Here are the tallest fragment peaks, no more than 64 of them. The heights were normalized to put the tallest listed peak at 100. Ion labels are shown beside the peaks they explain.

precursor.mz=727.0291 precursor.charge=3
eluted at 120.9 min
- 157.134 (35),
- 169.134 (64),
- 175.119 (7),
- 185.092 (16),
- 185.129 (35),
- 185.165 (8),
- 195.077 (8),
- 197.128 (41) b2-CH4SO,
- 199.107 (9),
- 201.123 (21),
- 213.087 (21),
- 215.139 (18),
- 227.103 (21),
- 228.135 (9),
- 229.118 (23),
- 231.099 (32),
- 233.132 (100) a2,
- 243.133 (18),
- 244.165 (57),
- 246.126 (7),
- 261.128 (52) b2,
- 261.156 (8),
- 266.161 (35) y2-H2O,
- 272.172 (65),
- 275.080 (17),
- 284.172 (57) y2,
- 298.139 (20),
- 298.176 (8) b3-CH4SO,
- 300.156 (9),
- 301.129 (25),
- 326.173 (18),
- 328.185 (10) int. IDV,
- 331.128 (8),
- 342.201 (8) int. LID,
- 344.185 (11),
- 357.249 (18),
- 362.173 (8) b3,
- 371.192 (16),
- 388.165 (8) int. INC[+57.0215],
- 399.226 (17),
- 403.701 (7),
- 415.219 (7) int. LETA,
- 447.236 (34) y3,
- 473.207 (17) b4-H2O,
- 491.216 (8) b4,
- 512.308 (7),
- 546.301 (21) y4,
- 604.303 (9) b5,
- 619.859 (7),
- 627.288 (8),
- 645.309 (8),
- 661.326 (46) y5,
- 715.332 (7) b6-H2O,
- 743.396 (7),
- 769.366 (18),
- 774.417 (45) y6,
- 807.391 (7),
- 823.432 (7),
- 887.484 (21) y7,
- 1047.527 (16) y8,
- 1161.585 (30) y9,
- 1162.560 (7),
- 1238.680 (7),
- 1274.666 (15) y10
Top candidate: M[+15.9949]LTELETAINC[+57.0215]LIDVYHK (0.99)
Modifications: oxidation on M1 and carbamidomethylation on C11 | Formula: C95H155N23O31S2 | Monoisotopic mass: 2178.0701 Da | Precursor error: -2.1 ppm | Intensity explained: 45% | Backbone bonds with an ion: 13 of 17 | Residues whose order the peaks leave open: M1-L2, E6-A8, H17-K18

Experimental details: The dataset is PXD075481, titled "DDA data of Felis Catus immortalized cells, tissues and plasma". This one is from Felis catus. Protease: trypsin. Acquired on Q Exactive HF with HCD.